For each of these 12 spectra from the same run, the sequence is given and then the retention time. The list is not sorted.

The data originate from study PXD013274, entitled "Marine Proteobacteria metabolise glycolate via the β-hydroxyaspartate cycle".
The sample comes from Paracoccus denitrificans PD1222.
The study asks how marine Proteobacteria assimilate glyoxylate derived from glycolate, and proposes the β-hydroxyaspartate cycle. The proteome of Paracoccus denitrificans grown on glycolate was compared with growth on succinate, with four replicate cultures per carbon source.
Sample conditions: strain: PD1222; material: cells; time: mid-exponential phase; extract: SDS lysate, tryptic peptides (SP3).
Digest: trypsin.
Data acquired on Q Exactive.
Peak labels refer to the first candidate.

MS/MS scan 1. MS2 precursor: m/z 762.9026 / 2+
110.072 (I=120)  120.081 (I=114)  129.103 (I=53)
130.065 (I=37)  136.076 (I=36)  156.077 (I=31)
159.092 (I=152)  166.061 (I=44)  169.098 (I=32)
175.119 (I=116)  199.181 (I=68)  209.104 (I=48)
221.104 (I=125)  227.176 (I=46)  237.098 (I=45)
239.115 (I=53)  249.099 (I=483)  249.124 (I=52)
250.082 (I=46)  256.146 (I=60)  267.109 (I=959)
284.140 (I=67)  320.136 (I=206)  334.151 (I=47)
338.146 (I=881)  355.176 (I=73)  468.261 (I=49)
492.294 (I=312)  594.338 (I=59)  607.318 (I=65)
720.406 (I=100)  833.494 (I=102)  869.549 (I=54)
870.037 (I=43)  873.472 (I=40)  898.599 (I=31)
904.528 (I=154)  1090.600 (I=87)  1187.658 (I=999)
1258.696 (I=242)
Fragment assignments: 110.072 [immonium H], 120.081 [immonium F], 159.092 [immonium W], 169.098 [internal AP], 175.119 [y1], 199.181 [internal LL-CO], 209.104 [internal HA], 227.176 [internal LL], 239.115 [a2], 249.099 [b2-H2O], 256.146 [internal PW-CO], 267.109 [b2], 284.140 [internal PW], 320.136 [b3-H2O], 338.146 [b3], 355.176 [internal APW], 468.261 [internal PWAL], 492.294 [y4], 594.338 [y10^2+], 607.318 [y5], 720.406 [y6], 833.494 [y7], 904.528 [y8], 1090.600 [y9], 1187.658 [y10], 1258.696 [y11]
Rank 1: EHAPWALLDFGIR
Confidence: near certain
RT (min): 107.4

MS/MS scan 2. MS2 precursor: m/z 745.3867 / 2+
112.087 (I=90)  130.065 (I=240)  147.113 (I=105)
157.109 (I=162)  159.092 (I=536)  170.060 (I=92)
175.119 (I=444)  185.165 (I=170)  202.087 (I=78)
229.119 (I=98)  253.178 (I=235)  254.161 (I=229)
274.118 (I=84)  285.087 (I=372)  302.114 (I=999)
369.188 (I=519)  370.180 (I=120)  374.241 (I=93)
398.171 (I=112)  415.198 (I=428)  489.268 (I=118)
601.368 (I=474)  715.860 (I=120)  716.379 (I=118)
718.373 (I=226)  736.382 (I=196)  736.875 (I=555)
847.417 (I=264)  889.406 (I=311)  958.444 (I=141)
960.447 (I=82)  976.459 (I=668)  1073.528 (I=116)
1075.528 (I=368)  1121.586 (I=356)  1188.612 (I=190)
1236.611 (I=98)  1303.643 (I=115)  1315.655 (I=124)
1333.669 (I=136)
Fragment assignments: 112.087 [immonium R-NH3], 157.109 [y1-H2O], 175.119 [y1], 254.161 [b2], 369.188 [b3], 601.368 [y5], 736.382 [p-H2O^2+], 736.875 [p-NH3^2+], 889.406 [b7], 960.447 [b8], 1073.528 [b9], 1121.586 [y9], 1236.611 [y10], 1315.655 [b11], 1333.669 [y11]
Rank 1: RPDYLEDALIER
Confidence: near certain
RT (min): 63.0

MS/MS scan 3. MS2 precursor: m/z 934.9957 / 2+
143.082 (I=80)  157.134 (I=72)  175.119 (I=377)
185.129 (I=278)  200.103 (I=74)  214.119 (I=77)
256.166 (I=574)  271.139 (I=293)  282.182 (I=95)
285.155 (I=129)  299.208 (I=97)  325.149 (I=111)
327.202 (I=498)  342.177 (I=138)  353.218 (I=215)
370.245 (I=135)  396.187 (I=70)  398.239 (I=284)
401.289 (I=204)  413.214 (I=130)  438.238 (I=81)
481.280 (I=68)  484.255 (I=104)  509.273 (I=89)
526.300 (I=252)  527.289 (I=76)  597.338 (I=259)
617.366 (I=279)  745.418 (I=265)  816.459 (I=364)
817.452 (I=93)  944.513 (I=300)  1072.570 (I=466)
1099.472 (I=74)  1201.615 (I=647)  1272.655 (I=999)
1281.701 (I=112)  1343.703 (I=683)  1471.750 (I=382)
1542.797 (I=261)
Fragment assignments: 143.082 [internal AA], 157.134 [a2], 175.119 [y1], 185.129 [b2], 200.103 [internal AQ], 214.119 [internal AAA], 256.166 [b3], 271.139 [internal AAQ], 299.208 [a4], 327.202 [b4], 342.177 [internal AAAQ], 370.245 [a5], 398.239 [b5], 401.289 [y3], 509.273 [b6-NH3], 526.300 [b6], 597.338 [b7], 617.366 [y5], 745.418 [y6], 816.459 [y7], 944.513 [y8], 1072.570 [y9], 1201.615 [y10], 1272.655 [y11], 1343.703 [y12], 1471.750 [y13], 1542.797 [y14]
Rank 1: ALAAAQAAEQQAQSELIR
Confidence: near certain
RT (min): 70.5

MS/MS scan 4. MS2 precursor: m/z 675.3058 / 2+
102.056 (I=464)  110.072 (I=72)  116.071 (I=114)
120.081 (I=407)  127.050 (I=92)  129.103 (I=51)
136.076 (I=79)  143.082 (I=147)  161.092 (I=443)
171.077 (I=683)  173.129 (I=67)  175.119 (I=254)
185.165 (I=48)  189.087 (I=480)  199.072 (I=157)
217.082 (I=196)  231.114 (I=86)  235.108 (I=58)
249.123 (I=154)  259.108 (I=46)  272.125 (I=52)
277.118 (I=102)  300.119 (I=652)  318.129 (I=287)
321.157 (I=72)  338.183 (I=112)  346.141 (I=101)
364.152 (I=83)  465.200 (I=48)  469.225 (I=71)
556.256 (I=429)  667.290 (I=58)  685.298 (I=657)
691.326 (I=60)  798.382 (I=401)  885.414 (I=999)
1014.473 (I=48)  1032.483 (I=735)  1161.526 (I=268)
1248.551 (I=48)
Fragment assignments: 102.056 [immonium E], 120.081 [immonium F], 136.076 [immonium Y], 161.092 [a2], 171.077 [b2-H2O], 175.119 [y1], 189.087 [b2], 199.072 [internal SE-H2O], 217.082 [internal SE], 235.108 [internal FS], 249.123 [internal EF-CO], 259.108 [internal EF-H2O], 277.118 [internal EF], 300.119 [b3-H2O], 318.129 [b3], 321.157 [y2-NH3], 338.183 [y2], 346.141 [internal SEF-H2O], 364.152 [internal SEF], 465.200 [b4], 469.225 [y3], 556.256 [y4], 667.290 [y5-H2O], 685.298 [y5], 798.382 [y6], 885.414 [y7], 1014.473 [y8-H2O], 1032.483 [y8], 1161.526 [y9], 1248.551 [y10]
Rank 1: TSEFSIESMYR
Confidence: near certain
RT (min): 67.9

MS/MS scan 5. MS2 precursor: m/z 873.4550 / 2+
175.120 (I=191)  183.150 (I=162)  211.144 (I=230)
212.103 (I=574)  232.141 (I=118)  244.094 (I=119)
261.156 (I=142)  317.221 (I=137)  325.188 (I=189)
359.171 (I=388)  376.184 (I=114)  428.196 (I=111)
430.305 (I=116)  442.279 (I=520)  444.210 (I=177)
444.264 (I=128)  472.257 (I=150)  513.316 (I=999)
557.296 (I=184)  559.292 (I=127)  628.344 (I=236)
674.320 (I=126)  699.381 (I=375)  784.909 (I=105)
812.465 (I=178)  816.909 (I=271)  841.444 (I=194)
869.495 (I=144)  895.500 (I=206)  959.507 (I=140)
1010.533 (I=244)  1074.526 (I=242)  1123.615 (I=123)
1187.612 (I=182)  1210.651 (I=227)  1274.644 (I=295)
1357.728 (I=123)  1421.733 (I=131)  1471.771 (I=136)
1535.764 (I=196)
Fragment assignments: 175.120 [y1], 183.150 [a2], 211.144 [b2], 212.103 [internal PN], 232.141 [y2], 325.188 [b3], 359.171 [internal PNF], 442.279 [y4], 444.264 [a4], 472.257 [b4], 513.316 [y5], 559.292 [b5], 628.344 [y6], 674.320 [internal PNFSLD], 699.381 [y7], 784.909 [y15-CH4SO^2+], 812.465 [y8], 816.909 [y15^2+], 895.500 [y9-CH4SO], 959.507 [y9], 1010.533 [y10-CH4SO], 1074.526 [y10], 1123.615 [y11-CH4SO], 1187.612 [y11], 1210.651 [y12-CH4SO], 1274.644 [y12], 1535.764 [y14]
Rank 1: IPNFSLDM[Oxidation]LADAPLGR
Confidence: very likely
RT (min): 105.1

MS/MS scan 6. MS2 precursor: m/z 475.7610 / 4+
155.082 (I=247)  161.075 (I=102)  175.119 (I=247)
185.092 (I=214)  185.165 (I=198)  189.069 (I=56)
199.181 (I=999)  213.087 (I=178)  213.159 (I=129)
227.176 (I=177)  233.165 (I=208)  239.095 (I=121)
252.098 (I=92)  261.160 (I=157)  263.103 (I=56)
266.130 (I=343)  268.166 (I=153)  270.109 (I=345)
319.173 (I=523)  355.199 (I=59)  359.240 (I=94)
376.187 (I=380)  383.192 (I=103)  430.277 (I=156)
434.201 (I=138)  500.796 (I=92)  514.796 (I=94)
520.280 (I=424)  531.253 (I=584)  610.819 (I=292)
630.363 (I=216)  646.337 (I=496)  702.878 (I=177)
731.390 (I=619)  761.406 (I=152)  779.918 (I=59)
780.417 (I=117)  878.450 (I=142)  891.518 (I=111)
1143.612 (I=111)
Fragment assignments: 155.082 [internal PG], 175.119 [y1], 185.092 [internal DP-CO], 199.181 [a2], 213.087 [internal DP], 227.176 [b2], 266.130 [y5^2+], 268.166 [internal PGL], 270.109 [internal DPG], 319.173 [y3], 383.192 [internal IDPG], 434.201 [y4], 520.280 [y14^3+], 531.253 [y5], 610.819 [y10^2+], 646.337 [y11^2+], 702.878 [y12^2+], 731.390 [y13^2+], 779.918 [y14^2+], 878.450 [y8]
Rank 1: LIDPGLAWRPLHPDGSR
Confidence: near certain
RT (min): 70.4

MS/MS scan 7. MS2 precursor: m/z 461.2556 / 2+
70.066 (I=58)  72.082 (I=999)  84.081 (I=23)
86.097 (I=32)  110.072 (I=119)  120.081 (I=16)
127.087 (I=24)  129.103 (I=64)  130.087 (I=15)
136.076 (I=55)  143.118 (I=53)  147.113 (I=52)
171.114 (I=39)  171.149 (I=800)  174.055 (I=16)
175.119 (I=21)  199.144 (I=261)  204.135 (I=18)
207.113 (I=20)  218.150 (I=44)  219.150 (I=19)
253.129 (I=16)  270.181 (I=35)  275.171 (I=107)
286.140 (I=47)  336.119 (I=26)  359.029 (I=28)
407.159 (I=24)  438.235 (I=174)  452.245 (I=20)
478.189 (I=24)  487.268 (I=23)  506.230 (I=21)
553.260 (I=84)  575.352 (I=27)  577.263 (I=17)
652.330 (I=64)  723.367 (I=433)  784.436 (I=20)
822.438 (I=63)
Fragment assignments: 72.082 [immonium V], 84.081 [immonium K-NH3], 129.103 [y1-H2O], 130.087 [y1-NH3], 136.076 [immonium Y], 143.118 [internal VA-CO], 147.113 [y1], 171.114 [internal VA], 171.149 [a2], 199.144 [b2], 218.150 [y2], 270.181 [b3], 275.171 [y3], 286.140 [internal AVD], 336.119 [internal DYG], 407.159 [internal DYGA], 438.235 [y4], 553.260 [y5], 652.330 [y6], 723.367 [y7], 822.438 [y8]
Rank 1: VVAVDYGAK
Confidence: near certain
RT (min): 24.9

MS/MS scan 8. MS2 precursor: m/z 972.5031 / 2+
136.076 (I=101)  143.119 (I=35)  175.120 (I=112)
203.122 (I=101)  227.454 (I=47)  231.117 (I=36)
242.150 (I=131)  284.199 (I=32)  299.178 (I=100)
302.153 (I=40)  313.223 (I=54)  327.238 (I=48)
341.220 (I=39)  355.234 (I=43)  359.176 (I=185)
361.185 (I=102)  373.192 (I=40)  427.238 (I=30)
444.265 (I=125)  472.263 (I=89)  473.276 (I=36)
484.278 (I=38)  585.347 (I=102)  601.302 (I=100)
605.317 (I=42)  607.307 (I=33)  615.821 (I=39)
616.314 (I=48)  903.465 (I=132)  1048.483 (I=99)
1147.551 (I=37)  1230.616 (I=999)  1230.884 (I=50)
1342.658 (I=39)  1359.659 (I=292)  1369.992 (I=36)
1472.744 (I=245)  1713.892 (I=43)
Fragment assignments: 175.120 [y1], 203.122 [a2], 231.117 [b2], 242.150 [internal QI], 284.199 [internal GLL], 302.153 [b3], 341.220 [internal VAGL], 355.234 [internal AGLL], 359.176 [b4], 361.185 [y3], 373.192 [internal QIM], 444.265 [a5], 472.263 [b5], 585.347 [b6], 605.317 [y5], 607.307 [y11-NH3^2+], 615.821 [y11^2+], 903.465 [y8], 1230.616 [y11], 1359.659 [y12], 1472.744 [y13], 1713.892 [y16]
Rank 1: MVAGLLEPTEGQIMIGER
Confidence: near certain
RT (min): 93.7

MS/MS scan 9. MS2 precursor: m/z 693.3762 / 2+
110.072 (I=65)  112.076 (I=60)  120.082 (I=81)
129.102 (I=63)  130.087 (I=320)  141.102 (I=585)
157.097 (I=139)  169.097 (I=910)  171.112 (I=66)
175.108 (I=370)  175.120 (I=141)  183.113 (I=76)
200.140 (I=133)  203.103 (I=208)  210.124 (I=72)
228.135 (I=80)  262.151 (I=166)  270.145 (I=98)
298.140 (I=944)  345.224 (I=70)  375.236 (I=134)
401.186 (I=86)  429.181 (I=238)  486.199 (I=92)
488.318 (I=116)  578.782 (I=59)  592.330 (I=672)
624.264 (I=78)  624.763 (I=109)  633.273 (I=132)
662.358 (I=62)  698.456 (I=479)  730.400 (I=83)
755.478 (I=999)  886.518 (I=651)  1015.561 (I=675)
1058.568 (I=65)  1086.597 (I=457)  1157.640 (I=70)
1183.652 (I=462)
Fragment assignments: 141.102 [internal PA-CO], 169.097 [internal PA], 175.108 [a2], 175.120 [y1], 203.103 [b2], 262.151 [y2], 270.145 [internal TPA], 298.140 [internal PAE], 375.236 [y3], 429.181 [internal PAEM], 486.199 [internal PAEMG], 488.318 [y4], 592.330 [y11^2+], 698.456 [y6], 755.478 [y7], 886.518 [y8], 1015.561 [y9], 1086.597 [y10], 1183.652 [y11]
Rank 1: TTPAEMGPLLLSR
Confidence: near certain
RT (min): 79.7

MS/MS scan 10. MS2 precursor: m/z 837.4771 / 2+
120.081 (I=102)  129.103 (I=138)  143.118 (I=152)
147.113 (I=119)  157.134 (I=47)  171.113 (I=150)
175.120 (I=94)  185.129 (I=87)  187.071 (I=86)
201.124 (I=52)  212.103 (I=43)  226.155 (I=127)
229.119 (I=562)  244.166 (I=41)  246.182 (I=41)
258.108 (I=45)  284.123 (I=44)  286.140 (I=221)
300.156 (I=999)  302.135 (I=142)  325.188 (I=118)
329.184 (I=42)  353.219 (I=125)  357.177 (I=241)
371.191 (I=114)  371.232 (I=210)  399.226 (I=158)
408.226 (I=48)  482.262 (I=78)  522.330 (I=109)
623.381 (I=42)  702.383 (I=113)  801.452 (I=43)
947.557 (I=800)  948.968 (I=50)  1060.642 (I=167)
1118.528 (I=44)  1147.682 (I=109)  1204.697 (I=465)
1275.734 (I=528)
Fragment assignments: 129.103 [y1-H2O], 143.118 [internal AV-CO], 147.113 [y1], 171.113 [internal AV], 187.071 [internal DA], 201.124 [a2], 212.103 [internal PN], 229.119 [b2], 246.182 [y2], 286.140 [internal DAV], 300.156 [b3], 325.188 [internal LPN], 329.184 [internal NLT], 357.177 [internal DAVA], 371.232 [a4], 399.226 [b4], 522.330 [y4], 623.381 [y5], 702.383 [internal PNLTYL], 947.557 [y8], 1060.642 [y9], 1147.682 [y10], 1204.697 [y11], 1275.734 [y12]
Rank 1: LDAVAGSLPNLTYLVK
Confidence: near certain
RT (min): 107.2

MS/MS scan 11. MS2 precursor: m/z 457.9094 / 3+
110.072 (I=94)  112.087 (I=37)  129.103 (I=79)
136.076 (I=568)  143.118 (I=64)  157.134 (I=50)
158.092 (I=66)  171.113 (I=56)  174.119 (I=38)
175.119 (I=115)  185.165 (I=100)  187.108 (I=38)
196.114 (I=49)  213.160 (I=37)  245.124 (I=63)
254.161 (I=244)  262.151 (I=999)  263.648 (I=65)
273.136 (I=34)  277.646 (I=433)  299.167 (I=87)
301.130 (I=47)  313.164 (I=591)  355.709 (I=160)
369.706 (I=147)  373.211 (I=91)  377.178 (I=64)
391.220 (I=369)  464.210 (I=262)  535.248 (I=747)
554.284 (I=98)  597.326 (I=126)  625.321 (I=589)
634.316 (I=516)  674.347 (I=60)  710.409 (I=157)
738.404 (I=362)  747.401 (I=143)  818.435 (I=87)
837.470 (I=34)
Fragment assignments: 110.072 [immonium H], 112.087 [immonium R-NH3], 136.076 [immonium Y], 143.118 [internal VA-CO], 158.092 [y1-NH3], 171.113 [internal VA], 175.119 [y1], 185.165 [internal IV-CO], 187.108 [b3-H2O^2+], 196.114 [b3^2+], 213.160 [internal IV], 245.124 [y2-NH3], 254.161 [b2], 262.151 [y2], 273.136 [internal HY-CO], 277.646 [b4^2+], 301.130 [internal HY], 313.164 [b5^2+], 369.706 [b6^2+], 373.211 [b3-H2O], 377.178 [y3], 391.220 [b3], 464.210 [y4], 535.248 [y5], 554.284 [b4], 597.326 [a5], 625.321 [b5], 634.316 [y6], 710.409 [a6], 738.404 [b6], 747.401 [y7], 818.435 [y8], 837.470 [b7]
Rank 1: RPHYAIVASDSR
Confidence: near certain
RT (min): 17.1

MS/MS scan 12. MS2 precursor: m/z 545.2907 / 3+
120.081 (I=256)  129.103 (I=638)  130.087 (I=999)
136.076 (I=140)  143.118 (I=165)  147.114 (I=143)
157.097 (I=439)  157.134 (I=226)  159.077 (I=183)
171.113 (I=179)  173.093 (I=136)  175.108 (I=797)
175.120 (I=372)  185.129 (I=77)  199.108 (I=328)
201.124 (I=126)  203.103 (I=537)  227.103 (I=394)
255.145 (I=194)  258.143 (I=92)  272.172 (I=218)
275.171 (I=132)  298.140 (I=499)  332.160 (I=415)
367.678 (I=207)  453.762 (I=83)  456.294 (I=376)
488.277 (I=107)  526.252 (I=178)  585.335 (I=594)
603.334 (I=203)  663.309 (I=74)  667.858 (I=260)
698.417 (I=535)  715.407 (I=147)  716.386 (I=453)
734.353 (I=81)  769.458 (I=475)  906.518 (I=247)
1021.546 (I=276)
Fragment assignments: 157.134 [internal AI-CO], 171.113 [internal TP-CO], 175.108 [a2], 175.120 [y1], 185.129 [internal AI], 199.108 [internal TP], 203.103 [b2], 227.103 [internal PE], 255.145 [y2-NH3], 272.172 [y2], 298.140 [internal PEA], 453.762 [y8^2+], 456.294 [y4], 526.252 [internal PEAID], 585.335 [y5], 603.334 [y11^2+], 663.309 [internal PEAIDH], 667.858 [y12^2+], 698.417 [y6], 716.386 [y13^2+], 769.458 [y7], 906.518 [y8], 1021.546 [y9]
Rank 1: TTPEAIDHAIEALPR
Confidence: near certain
RT (min): 72.4